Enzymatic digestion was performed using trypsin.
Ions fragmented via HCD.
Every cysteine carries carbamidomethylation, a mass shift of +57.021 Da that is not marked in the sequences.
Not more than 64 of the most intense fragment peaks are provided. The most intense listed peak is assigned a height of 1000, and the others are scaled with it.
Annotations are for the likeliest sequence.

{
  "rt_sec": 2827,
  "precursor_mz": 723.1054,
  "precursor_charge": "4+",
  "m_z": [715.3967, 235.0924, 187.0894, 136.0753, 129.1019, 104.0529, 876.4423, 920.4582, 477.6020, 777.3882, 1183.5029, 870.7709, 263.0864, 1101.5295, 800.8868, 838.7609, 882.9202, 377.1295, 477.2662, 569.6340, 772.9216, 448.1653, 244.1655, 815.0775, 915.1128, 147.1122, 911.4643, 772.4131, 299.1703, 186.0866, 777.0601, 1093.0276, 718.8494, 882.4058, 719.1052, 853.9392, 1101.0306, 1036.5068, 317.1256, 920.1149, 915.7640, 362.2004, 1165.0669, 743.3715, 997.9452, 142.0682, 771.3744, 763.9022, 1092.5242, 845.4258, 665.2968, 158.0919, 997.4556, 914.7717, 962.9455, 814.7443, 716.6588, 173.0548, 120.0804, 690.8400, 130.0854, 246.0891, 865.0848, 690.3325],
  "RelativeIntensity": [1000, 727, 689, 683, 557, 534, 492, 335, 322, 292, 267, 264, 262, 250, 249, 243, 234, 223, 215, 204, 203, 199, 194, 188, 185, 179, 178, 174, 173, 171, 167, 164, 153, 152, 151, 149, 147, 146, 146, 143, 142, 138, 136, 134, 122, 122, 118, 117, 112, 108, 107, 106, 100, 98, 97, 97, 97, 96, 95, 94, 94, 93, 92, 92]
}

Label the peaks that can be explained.
y1 +K = 147.1122, y3 +SQ = 362.2004, y12(2+) = 715.3967, y12(3+) = 477.2662, y13(2+) +N = 772.4131, y14(2+) +Y = 853.9392, y14(3+) = 569.6340, y15(2+) +D = 911.4643, y17(2+) +SY = 1036.5068, y18(2+) +E = 1101.0306, y19(2+) +K = 1165.0669, y19(3+) = 777.0601, y20(3+) +I = 814.7443, y22(3+) +NA = 876.4423, y23(3+) +M = 920.1149, b2 +MM = 263.0864, b3 +N = 377.1295, b4 +A = 448.1653, b10 = 1183.5029, b23(3+) = 915.1128, y1-H2O = 129.1019, y1-NH3 = 130.0854, y13-NH3(2+) = 763.9022, y14-NH3(2+) = 845.4258, y18-NH3(2+) = 1092.5242, a2 = 235.0924, p-NH3(4+) = 718.8494, internal NA-CO = 158.0919, internal NA = 186.0866, internal MN = 246.0891, internal NAI = 299.1703, internal MNA = 317.1256, Imm-M = 104.0529, Imm-F = 120.0804, Imm-Y = 136.0753, y12(3+) M+1 = 477.6020, p-NH3(4+) M+1 = 719.1052, y13(2+) M+1 = 772.9216, y19(3+) M+1 = 777.3882, y20(3+) M+1 = 815.0775, y18-NH3(2+) M+1 = 1093.0276, y18(2+) M+1 = 1101.5295

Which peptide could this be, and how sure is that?
MMNAIKESYDYNPNKTNRPFISQK 0.99

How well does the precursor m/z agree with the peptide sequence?
From the calculated m/z, 723.1060, an error of -0.8 ppm follows.

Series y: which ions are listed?
y1, y3, y12, y13, y14, y15, y17, y18, y19, y20, y22 and y23.

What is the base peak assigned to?
Ion: y12(2+). m/z: 715.3967. Corresponds to the last 12 residues (PNKTNRPFISQK), charge 2+.